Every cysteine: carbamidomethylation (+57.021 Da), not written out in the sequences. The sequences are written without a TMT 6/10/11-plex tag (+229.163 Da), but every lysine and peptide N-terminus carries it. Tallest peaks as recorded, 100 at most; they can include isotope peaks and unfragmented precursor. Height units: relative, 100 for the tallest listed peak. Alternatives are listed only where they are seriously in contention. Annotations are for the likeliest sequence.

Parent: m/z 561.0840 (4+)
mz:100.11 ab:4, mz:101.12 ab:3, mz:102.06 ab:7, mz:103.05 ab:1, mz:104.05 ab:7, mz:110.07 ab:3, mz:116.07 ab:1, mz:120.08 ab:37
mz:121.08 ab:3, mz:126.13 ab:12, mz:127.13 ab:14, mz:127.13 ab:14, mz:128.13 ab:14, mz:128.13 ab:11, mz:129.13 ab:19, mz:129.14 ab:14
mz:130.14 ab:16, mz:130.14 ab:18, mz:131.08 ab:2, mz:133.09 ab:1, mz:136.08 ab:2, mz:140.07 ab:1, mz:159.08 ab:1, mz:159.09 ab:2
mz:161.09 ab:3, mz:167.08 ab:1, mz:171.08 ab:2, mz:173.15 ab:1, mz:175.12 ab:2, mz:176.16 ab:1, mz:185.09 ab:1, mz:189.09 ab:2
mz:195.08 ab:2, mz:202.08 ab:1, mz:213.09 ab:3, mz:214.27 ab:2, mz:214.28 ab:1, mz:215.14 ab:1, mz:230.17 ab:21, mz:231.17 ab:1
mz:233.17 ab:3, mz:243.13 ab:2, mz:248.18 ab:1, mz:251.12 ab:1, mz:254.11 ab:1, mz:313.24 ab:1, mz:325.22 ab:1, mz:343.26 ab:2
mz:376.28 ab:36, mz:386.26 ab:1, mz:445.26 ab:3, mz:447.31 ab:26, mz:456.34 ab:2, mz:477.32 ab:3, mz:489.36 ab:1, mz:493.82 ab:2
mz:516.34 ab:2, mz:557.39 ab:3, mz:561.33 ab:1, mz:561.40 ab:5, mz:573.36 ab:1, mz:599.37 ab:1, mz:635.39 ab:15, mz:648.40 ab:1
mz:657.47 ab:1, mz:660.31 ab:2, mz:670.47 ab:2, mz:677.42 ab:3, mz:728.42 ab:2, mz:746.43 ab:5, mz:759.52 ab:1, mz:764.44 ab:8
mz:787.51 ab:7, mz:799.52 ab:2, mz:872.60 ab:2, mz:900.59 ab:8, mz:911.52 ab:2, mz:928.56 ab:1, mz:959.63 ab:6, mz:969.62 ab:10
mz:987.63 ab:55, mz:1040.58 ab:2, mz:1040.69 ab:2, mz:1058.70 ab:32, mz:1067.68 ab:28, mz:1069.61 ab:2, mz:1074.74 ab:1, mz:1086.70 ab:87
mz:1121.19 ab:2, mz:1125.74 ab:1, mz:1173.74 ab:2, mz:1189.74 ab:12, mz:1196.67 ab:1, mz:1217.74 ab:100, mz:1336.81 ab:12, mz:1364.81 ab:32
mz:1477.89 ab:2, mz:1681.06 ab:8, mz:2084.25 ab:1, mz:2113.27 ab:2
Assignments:
| m/z | ion |
|---|---|
| 376.28 | y_1 |
| 447.31 | y_2 |
| 635.39 | y_4 |
| 764.44 | y_5 |
| 787.51 | b_3 |
| 900.59 | b_4 |
| 987.63 | b_5 |
| 1086.70 | b_6 |
| 1217.74 | b_7 |
| 1364.81 | b_8 |
| 1477.89 | b_9 |
| 516.34 | y_3-H2O |
| 746.43 | y_5-H2O |
| 969.62 | b_5-H2O |
| 759.52 | a_3 |
| 872.60 | a_4 |
| 959.63 | a_5 |
| 1058.70 | a_6 |
| 1189.74 | a_7 |
| 1336.81 | a_8 |
| 131.08 | int SA-CO |
| 159.08 | int SA |
| 161.09 | int TS-CO |
| 171.08 | int TS-H2O |
| 189.09 | int TS |
| 215.14 | int EL-CO |
| 243.13 | int EL |
| 102.06 | immonium E |
| 104.05 | immonium M |
| 120.08 | immonium F |
| 230.17 | tag ion |
| 126.13 | tag reporter |
| 127.13 | tag reporter |
| 127.13 | tag reporter |
| 128.13 | tag reporter |
| 128.13 | tag reporter |
| 129.13 | tag reporter |
| 129.14 | tag reporter |
| 130.14 | tag reporter |
| 130.14 | tag reporter |
| 121.08 | immonium F+i |
| 231.17 | tag ion+i |
Call: AKELSVMFIETSAK
Confidence: very strong
Mods: only the fixed ones
Formula: C93[13C]12H176N19[15N]3O28S
Precursor error: +0.5 ppm
Explained intensity: 83%
From protein: Ras-related protein Rab-6B (RAB6B, Q9NRW1)
Location: 145-158
Organism: Homo sapiens
Order not fixed by the main ion series: A1-E3, T11-S12

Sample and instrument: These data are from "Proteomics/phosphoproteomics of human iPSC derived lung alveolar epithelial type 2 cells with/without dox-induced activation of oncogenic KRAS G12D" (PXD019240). The sample originates from Homo sapiens. Sample conditions: strain: iPSC line with NKX2-1 GFP and SFTPC tdTomato reporters; material: iPSC-derived alveolar epithelial type 2 cells; genotype: doxycycline-inducible KRAS G12D in AAVS1; extract: whole proteome; tmt mix: doxycycline vs vehicle. Enzyme used for proteolysis: trypsin. The data come from Q Exactive HF-X. Fragments with a clear isotope pattern were recalculated as singly charged ions.